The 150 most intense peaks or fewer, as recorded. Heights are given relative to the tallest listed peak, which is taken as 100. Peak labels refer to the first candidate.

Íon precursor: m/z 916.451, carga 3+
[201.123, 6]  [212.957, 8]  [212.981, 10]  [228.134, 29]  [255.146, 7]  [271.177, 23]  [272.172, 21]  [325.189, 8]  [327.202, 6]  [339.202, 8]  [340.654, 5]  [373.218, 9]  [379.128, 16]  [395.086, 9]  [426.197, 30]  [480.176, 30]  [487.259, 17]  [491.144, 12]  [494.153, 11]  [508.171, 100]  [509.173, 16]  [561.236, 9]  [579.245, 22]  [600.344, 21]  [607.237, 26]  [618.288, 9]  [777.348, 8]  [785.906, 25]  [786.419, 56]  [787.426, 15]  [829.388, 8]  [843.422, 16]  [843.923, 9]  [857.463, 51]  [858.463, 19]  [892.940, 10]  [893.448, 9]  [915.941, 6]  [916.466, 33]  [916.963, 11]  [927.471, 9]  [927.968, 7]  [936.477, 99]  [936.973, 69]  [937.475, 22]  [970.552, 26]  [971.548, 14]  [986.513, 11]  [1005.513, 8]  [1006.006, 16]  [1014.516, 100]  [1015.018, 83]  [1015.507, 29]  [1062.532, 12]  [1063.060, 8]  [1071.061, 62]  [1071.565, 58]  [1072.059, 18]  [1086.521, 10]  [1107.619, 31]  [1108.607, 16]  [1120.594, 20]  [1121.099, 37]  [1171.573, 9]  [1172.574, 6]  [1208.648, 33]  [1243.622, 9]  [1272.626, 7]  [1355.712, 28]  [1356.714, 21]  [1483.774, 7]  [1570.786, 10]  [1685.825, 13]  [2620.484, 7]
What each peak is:
- 272.172: y2 +PR
- 373.218: y3 +T
- 487.259: y4 +N
- 600.344: y5 +I
- 786.419: y6 +W
- 857.463: y7 +A
- 970.552: y8 +L
- 1107.619: y9 +H
- 1208.648: y10 +T
- 1355.712: y11 +F
- 1483.774: y12 +Q
- 1570.786: y13 +S
- 785.906: y13²⁺
- 1685.825: y14 +D
- 843.422: y14²⁺
- 892.940: y15²⁺ +V
- 936.477: y16²⁺ +S
- 1014.516: y18²⁺ +GV
- 1071.061: y19²⁺ +L
- 1120.594: y20²⁺ +V
- 228.134: b2 +LN
- 379.128: b3 +C(+47.98)
- 508.171: b4 +E
- 607.237: b5 +V
- 777.348: b7 +LG
- 1062.532: b10 +VSV
- 255.146: y2-NH3
- 927.471: y16-H2O²⁺
- 1005.513: y18-H2O²⁺
- 1006.006: y18-NH3²⁺
- 491.144: b4-NH3
- 480.176: a4
- 579.245: a5
- 395.086: internal NC(+47.98)E
- 494.153: internal NC(+47.98)EV
- 509.173: b4 M+1
- 787.426: y6 M+1
- 843.923: y14²⁺ M+1
- 858.463: y7 M+1
- 893.448: y15²⁺ M+1
- 927.968: y16-H2O²⁺ M+1
- 936.973: y16²⁺ M+1
- 937.475: y16²⁺ M+2
- 971.548: y8 M+1
- 1015.018: y18²⁺ M+1
- 1071.565: y19²⁺ M+1
- 1072.059: y19²⁺ M+2
- 1121.099: y20²⁺ M+1
- 1356.714: y11 M+1
Rank 1: LNC(+47.98)EVLGVSVDSQFTHLAWINTPR, 0.90
Modified residues: trioxidation on C3; Intensity explained: 82%; Observed mass: 2746.331 Da

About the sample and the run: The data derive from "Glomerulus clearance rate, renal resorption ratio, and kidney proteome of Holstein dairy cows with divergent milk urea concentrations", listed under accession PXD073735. Sample species: Bos taurus. Sample details: strain: German Holstein; material: kidney cortex and medulla; medium: total mixed ration, 15% crude protein. Proteolysis: trypsin. The mass spectrometer used for acquisition was Q Exactive HF.